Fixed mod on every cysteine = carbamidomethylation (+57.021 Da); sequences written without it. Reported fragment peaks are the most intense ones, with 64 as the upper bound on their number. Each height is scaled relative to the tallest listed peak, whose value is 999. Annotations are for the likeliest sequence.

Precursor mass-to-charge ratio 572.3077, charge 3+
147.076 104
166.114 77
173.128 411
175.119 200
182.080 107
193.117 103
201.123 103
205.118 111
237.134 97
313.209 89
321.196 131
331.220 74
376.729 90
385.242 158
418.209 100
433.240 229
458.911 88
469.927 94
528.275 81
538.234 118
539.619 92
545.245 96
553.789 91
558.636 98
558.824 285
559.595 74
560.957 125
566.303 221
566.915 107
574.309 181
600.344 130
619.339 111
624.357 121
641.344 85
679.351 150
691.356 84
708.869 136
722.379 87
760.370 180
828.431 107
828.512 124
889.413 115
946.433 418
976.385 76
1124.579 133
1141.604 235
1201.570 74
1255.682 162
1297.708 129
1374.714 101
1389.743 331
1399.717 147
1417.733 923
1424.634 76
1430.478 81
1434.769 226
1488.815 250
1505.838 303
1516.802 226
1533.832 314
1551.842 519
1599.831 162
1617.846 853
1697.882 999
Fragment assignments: y1 182.080 | b2 313.209 | b5²⁺ 321.196 | b6-NH3²⁺ 376.729 | b6²⁺ 385.242 | y3 418.209 | prec-H2O³⁺ 566.303 | y4 574.309 | b5-NH3 624.357 | y6 760.370 | y7 889.413 | y8 946.433 | b10-NH3 1124.579 | b10 1141.604 | b11 1297.708 | b12-NH3 1417.733 | b12 1434.769 | a13 1505.838 | b13-NH3 1516.802 | b13 1533.832
Call: RREAKKGEADRHVY - 0.99
Modified residues: none | Chemical formula: C72H119N27O22 | Monoisotopic mass: 1713.9023 Da | Mass error: -0.6 ppm | Species: Caenorhabditis elegans

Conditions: The sample was obtained from Caenorhabditis elegans. Sample details: strain: syp-4::ha(ie29); gfp::cosa-1(meIs8); genotype: HA-tagged SYP-4, GFP-tagged COSA-1; material: meiotic nuclei from germline; time: young adult (48 hours after L1); medium: peptone-enriched nematode growth medium with E. coli OP50; treatment: bait: anti-HA antibody (SYP-4::HA); extract: anti-HA immunoprecipitation, in-gel digestion. Proteins were subjected to digestion with chymotrypsin.